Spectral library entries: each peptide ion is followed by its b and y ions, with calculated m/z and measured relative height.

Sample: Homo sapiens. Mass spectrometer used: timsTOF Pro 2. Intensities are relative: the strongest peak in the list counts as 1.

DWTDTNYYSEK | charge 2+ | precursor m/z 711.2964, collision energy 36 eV
302.114|0.39 <b2>, 363.187|0.67 <y3>, 526.251|0.42 <y4>, 689.314|0.87 <y5>,
803.357|0.85 <y6>, 904.405|0.40 <y7>, 1019.432|0.48 <y8>, 1120.479|1.00 <y9>

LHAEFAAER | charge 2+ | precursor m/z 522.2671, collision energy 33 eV
251.150|0.34 <b2>, 304.162|0.12 <y2>, 375.199|0.26 <y3>, 446.236|0.04 <y4>,
593.304|0.42 <y5>, 669.336|0.19 <b6>, 722.347|0.80 <y6>, 793.384|1.00 <y7>,
869.415|0.24 <b8>, 930.443|0.16 <y8>

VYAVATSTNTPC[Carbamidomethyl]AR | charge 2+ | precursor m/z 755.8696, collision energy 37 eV
263.139|0.56 <b2>, 334.176|1.00 <b3>, 433.245|0.32 <b4>, 503.239|0.26 <y4>,
504.282|0.23 <b5>, 604.287|0.58 <y5>, 692.361|0.47 <b7>, 718.330|0.13 <y6>,
819.378|0.36 <y7>, 906.410|0.53 <y8>, 1007.457|0.32 <y9>, 1008.500|0.49 <b10>,
1078.495|0.53 <y10>, 1177.563|0.32 <y11>

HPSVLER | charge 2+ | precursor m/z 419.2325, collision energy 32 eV
235.119|0.48 <b2>, 322.151|0.37 <b3>, 417.246|1.00 <y3>, 421.219|0.44 <b4>,
516.314|0.81 <y4>, 700.399|0.57 <y6>

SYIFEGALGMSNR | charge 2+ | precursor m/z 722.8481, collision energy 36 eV
251.103|0.38 <b2>, 289.162|0.13 <y2>, 364.187|0.25 <b3>, 376.194|0.32 <y3>,
507.234|0.15 <y4>, 511.255|0.17 <b4>, 564.256|0.42 <y5>, 640.298|0.05 <b5>,
677.340|0.28 <y6>, 697.319|0.14 <b6>, 748.377|0.11 <y7>, 768.356|0.19 <b7>,
805.398|1.00 <y8>, 881.440|0.30 <b8>, 934.441|0.25 <y9>, 938.462|0.05 <b9>,
1081.510|0.31 <y10>, 1194.594|0.08 <y11>, 1357.657|0.04 <y12>

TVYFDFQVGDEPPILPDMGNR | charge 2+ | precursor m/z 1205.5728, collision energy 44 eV
511.255|0.63 <b4>, 689.304|0.86 <y6>, 773.350|0.51 <b6>, 802.388|1.00 <y7>,
1057.499|0.47 <b9>, 1109.577|0.46 <y10>, 1301.568|0.68 <b11>, 1410.668|0.35 <y13>

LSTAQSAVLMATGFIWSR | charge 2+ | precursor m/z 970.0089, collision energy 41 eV
262.151|0.96 <y2>, 448.230|0.84 <y3>, 501.267|0.54 <b5>, 561.314|0.34 <y4>,
588.299|0.68 <b6>, 659.336|0.11 <b7>, 708.383|1.00 <y5>, 758.404|0.42 <b8>,
765.404|0.63 <y6>, 866.452|0.52 <y7>, 871.488|0.28 <b9>, 937.489|0.68 <y8>,
1002.529|0.51 <b10>, 1068.530|0.46 <y9>, 1073.566|0.76 <b11>, 1174.614|0.33 <b12>,
1181.614|0.11 <y10>, 1280.682|0.42 <y11>, 1351.719|0.32 <y12>, 1438.751|0.37 <y13>

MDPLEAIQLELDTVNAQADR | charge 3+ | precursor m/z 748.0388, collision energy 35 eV
290.146|0.48 <y2>, 361.183|0.56 <y3>, 560.279|0.78 <y5>, 586.254|0.84 <b5>,
657.291|1.00 <b6>, 674.322|0.61 <y6>, 770.375|0.51 <b7>, 773.390|0.25 <y7>,
898.434|0.85 <b8>, 989.465|0.61 <y9>, 1102.549|0.39 <y10>, 1140.561|0.26 <b10>,
1231.591|0.12 <y11>, 1469.719|0.55 <b13>

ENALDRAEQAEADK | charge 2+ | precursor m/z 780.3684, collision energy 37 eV
262.140|1.00 <y2>, 333.177|0.73 <y3>, 428.214|0.29 <b4>, 533.257|0.32 <y5>,
1017.496|0.59 <y9>, 1027.480|0.34 <b9>, 1098.517|0.29 <b10>, 1227.560|0.44 <b11>

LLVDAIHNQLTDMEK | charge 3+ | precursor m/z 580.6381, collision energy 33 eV
227.175|0.81 <b2>, 407.196|0.46 <y3>, 441.271|0.42 <b4>, 522.223|0.61 <y4>,
558.261|1.00 <y9^2+>, 623.271|0.27 <y5>, 650.322|0.98 <y11^2+>, 707.835|0.61 <y12^2+>,
757.369|0.41 <y13^2+>, 813.911|0.71 <y14^2+>, 864.413|0.17 <y7>, 978.456|0.64 <y8>,
1004.552|0.52 <b9>, 1115.515|0.10 <y9>, 1414.663|0.47 <y12>